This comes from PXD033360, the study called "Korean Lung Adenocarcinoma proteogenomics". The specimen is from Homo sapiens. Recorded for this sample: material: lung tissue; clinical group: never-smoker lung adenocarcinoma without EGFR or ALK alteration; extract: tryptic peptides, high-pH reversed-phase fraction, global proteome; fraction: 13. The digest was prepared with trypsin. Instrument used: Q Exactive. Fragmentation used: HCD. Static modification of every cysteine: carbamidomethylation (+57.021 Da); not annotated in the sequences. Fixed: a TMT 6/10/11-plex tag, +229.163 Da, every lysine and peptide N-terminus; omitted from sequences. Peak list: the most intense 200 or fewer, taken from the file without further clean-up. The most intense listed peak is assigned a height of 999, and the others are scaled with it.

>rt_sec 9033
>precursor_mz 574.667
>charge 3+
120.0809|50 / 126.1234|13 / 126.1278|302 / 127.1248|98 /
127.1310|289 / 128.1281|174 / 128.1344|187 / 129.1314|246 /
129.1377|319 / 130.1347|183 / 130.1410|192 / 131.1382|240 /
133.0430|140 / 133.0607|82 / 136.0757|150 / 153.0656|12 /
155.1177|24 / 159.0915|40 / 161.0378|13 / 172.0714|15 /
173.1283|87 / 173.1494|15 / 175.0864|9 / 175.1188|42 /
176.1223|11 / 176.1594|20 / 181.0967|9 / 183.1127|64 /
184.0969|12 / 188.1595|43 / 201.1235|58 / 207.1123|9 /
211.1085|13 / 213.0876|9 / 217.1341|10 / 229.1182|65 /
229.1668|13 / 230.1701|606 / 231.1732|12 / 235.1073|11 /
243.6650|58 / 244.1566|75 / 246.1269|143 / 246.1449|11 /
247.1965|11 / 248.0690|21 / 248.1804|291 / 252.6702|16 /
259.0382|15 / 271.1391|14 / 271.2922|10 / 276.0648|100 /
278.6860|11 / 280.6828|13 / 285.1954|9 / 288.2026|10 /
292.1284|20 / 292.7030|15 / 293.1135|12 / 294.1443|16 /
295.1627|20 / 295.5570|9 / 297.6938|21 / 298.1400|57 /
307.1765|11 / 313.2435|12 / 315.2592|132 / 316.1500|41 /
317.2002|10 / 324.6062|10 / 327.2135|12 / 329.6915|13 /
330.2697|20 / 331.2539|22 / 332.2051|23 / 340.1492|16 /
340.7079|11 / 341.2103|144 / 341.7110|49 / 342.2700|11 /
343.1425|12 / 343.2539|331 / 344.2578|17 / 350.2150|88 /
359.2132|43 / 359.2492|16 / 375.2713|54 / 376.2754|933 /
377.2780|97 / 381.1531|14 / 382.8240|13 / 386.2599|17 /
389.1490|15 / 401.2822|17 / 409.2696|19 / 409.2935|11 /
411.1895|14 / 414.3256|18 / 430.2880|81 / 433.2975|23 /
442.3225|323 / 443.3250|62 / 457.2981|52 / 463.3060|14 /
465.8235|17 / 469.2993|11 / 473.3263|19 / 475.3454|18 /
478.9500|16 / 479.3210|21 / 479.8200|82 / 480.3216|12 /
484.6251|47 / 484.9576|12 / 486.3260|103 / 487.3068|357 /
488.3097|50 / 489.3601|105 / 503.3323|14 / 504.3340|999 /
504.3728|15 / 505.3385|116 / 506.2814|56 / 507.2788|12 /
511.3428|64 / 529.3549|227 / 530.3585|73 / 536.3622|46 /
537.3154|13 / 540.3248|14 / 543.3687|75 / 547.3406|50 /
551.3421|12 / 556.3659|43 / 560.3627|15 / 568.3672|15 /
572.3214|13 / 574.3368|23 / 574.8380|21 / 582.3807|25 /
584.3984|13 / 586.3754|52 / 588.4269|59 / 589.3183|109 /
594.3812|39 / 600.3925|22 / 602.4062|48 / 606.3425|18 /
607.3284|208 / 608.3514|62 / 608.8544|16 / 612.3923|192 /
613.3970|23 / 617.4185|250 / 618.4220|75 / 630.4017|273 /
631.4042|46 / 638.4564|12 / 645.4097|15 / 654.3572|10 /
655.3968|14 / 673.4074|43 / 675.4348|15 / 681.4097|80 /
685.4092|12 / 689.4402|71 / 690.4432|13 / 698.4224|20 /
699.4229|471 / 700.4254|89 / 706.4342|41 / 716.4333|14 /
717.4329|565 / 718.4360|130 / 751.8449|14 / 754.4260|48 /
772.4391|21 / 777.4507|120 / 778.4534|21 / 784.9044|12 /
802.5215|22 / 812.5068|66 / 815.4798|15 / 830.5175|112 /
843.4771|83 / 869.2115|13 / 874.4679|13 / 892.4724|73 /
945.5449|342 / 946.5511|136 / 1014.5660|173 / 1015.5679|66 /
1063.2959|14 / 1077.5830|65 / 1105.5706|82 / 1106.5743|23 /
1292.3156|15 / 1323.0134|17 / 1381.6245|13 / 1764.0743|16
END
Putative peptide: IVSTSLDCLQK
Reliability: 99%
Modifications: only the fixed ones; Calculated monoisotopic mass: 1720.9799 Da; Matched intensity: 71%; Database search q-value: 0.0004; Protein: Brefeldin A-inhibited guanine nucleotide-exchange protein 1 (ARFGEF1, Q9Y6D6); Location: 95-105; Species: Homo sapiens
Ion assignments:
126.12	reporter
126.13	reporter
127.12	reporter
127.13	reporter
128.13	reporter
128.13	reporter
129.13	reporter
129.14	reporter
130.13	reporter
130.14	reporter
131.14	reporter
133.04	C(cam) immonium
173.13	internal SL-CO
183.11	internal SL-H2O
201.12	internal SL
229.12	internal LD
230.17	intact tag
231.17	intact tag isotope
244.16	y2-NH3 2+
248.07	internal DC-CO
252.67	y2 2+
276.06	internal DC
298.14	internal SLD-H2O
315.26	a1
316.15	internal SLD
343.25	b1
344.26	b1 isotope
359.25	y1-NH3
376.28	y1
377.28	y1 isotope
389.15	internal LDC
414.33	a2
442.32	b2
443.33	b2 isotope
486.33	y2-H2O
487.31	y2-NH3
488.31	y2-NH3 isotope
504.33	y2
505.34	y2 isotope
511.34	b3-H2O
529.35	b3
530.36	b3 isotope
600.39	y3-NH3
602.41	a4
612.39	b4-H2O
613.40	b4-H2O isotope
617.42	y3
618.42	y3 isotope
630.40	b4
631.40	b4 isotope
689.44	a5
690.44	a5 isotope
699.42	b5-H2O
700.43	b5-H2O isotope
717.43	b5
718.44	b5 isotope
777.45	y4
778.45	y4 isotope
802.52	a6
812.51	b6-H2O
830.52	b6
874.47	y5-H2O
892.47	y5
945.54	b7
946.55	b7 isotope
1077.58	a8
1105.57	b8
1106.57	b8 isotope
Probable second peptide in the scan: QVVESAYEVIK/3 at m/z 575.01, with b2 457.30, y2 489.36, b3 556.37, y3 588.43, b4 685.41, b5 772.44, b6 843.48